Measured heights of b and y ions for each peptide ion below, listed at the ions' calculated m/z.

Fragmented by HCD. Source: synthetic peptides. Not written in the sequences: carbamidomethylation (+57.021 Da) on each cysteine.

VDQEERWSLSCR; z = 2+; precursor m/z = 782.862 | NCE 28
175.12 6 y1+
422.18 4 y3+
482.74 10 y7++
535.27 2 y4+
547.26 18 y8++
622.30 3 y5+
675.81 100 y10++
757.35 3 b6+
808.38 6 y6+
1030.46 2 b8+
1143.54 4 b9+
1230.57 1 b10+
1390.61 2 b11+

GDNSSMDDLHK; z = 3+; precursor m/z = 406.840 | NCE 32
147.11 57 y1+
173.06 30 b2+
199.13 11 y3++
256.64 5 y4++
284.17 50 y2+
287.10 6 b3+
314.16 5 y5++
379.68 22 y6++
397.26 29 y3+
423.19 26 y7++
466.71 13 y8++
512.28 26 y4+
627.31 100 y5+
758.35 51 y6+
845.38 23 y7+
932.41 9 y8+

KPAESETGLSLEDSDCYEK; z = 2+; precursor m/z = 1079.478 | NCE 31
147.11 31 y1+
226.15 33 b2+
276.16 36 y2+
297.19 20 b3+
426.23 27 b4+
439.22 43 y3+
513.27 15 b5+
599.25 86 y4+
642.31 25 b6+
714.28 18 y5+
743.36 27 b7+
800.38 18 b8+
801.31 100 y6+
913.46 45 b9+
916.34 38 y7+
1000.49 31 b10+
1006.43 14 b18++
1015.43 33 y18++
1045.38 43 y8+
1113.58 27 b11+
1158.46 22 y9+
1242.62 20 b12+
1245.49 52 y10+
1357.65 28 b13+
1415.60 50 y12+
1516.65 41 y13+
1559.71 27 b15+
1732.72 23 y15+
1861.76 20 y16+
1932.80 13 y17+

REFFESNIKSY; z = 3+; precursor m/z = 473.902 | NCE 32
182.08 64 y1+
269.11 8 y2+
286.15 25 b2+
397.21 32 y3+
433.22 100 b3+
510.29 11 y4+
580.29 78 b4+
624.34 5 y5+
709.33 33 b5+
711.37 11 y6+
796.36 6 b6+
910.41 6 b7+

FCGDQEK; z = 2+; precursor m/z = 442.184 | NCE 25
147.11 7 y1+
308.11 22 b2+
368.65 16 y6++
404.21 3 y3+
519.24 3 y4+
576.26 100 y5+
736.29 59 y6+

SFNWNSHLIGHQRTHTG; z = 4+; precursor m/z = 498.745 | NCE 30
177.09 27 y2+
235.11 40 b2+
314.15 10 y3+
349.15 5 b3+
350.18 4 y6++
418.71 13 y7++
419.56 10 y11+++
447.22 17 y8++
448.57 7 y12+++
486.58 14 y13+++
503.76 20 y9++
548.61 37 y14+++
550.27 5 b9++
560.30 27 y10++
571.29 11 y5+
586.62 48 y15+++
628.83 26 y11++
672.35 59 y12++
699.35 22 y6+
729.37 100 y13++
822.41 20 y14++
836.41 8 y7+
893.43 32 y8+
1006.52 17 y9+
1119.60 9 y10+

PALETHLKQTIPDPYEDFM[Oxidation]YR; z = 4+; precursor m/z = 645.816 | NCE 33
169.10 59 b2+
175.12 37 y1+
282.18 22 b3+
338.18 21 y2+
411.22 19 b4+
482.26 11 b13+++
485.22 15 y3+
512.27 8 b5+
560.31 47 b10++
568.74 60 y8++
616.85 76 b11++
632.29 38 y4+
649.33 26 b6+
665.38 11 b12++
722.89 40 b13++
747.31 65 y5+
762.41 32 b7+
771.42 18 b14++
876.36 100 y6+
1039.42 34 y7+
1136.47 24 y8+

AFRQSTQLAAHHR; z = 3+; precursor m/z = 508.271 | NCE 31
175.12 30 y1+
219.11 3 b2+
225.12 20 y3++
252.14 3 b4++
260.64 14 y4++
296.16 24 y5++
312.18 28 y2+
346.18 4 b6++
352.70 12 y6++
375.21 5 b3+
410.21 18 b7++
449.24 40 y3+
466.75 16 b8++
467.25 6 y8++
502.27 18 b9++
503.27 23 b4+
520.27 73 y4+
590.30 14 b5+
591.31 100 y5+
606.32 8 b11++
652.85 8 y11++
674.85 5 b12++
691.35 26 b6+
704.40 43 y6+
726.38 3 y12++
819.41 63 b7+
832.45 9 y7+
932.49 10 b8+
933.50 8 y8+
1003.53 8 b9+
1074.57 13 b10+

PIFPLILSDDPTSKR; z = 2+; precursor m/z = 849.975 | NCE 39
175.12 18 y1+
211.14 70 b2+
303.21 2 y2+
358.21 16 b3+
390.25 2 y3+
455.27 4 b4+
491.29 1 y4+
509.76 1 y9++
568.35 3 b5+
588.35 100 y5+
671.37 1 y12++
703.37 11 y6+
818.40 4 y7+
905.43 13 y8+
1018.52 18 y9+
1131.60 9 y10+
1244.68 5 y11+
1341.74 19 y12+
1488.81 3 y13+

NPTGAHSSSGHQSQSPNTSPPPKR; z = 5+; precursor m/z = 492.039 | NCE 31
175.12 5 y1+
212.10 12 b2+
249.16 6 y4++
297.69 47 y5++
313.15 4 b3+
331.85 6 y9+++
341.21 5 y6++
391.73 5 y7++
400.27 12 y3+
448.75 3 y8++
459.54 2 b14+++
488.55 5 b15+++
497.32 40 y4+
520.90 5 b16+++
540.79 4 y10++
581.26 7 b12++
594.37 100 y5+
648.34 2 y12++
681.40 13 y6+
688.80 3 b14++
732.32 11 b15++
780.84 3 b16++
782.45 4 y7+
837.86 4 b17++